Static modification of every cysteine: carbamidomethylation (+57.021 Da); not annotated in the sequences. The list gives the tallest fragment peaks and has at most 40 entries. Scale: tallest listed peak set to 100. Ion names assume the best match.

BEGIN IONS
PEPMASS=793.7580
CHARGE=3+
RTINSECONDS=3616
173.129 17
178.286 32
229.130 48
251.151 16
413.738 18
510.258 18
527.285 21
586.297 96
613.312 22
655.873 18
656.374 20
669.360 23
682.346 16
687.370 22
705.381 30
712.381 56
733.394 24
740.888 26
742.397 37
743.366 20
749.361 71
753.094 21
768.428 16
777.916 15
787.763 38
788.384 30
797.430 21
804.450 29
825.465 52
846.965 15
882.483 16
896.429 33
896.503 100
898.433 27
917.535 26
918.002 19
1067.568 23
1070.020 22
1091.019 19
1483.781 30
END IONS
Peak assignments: b2+ (251.151), b5+ (613.312), y7-H2O+ (687.370), y7+ (705.381), b6+ (712.381), parent-H2O+++ (787.763), y8+ (804.450), b7+ (825.465), b8+ (896.503), y9+ (917.535), y15+ (1483.781)
Suggested sequence: HIYAQVIAPN[Ammonia-loss]GSEVLVAASTVEK
Estimated probability: 35%
Other possibilities: something unlisted (65%)

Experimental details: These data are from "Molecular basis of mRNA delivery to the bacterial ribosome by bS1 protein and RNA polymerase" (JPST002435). The biological material was derived from Escherichia coli. Recorded for this sample: fraction: peptide SEC fraction 8. The peptides come from proteins digested with trypsin. Spectra from Orbitrap Fusion Lumos, fragmentation method HCD.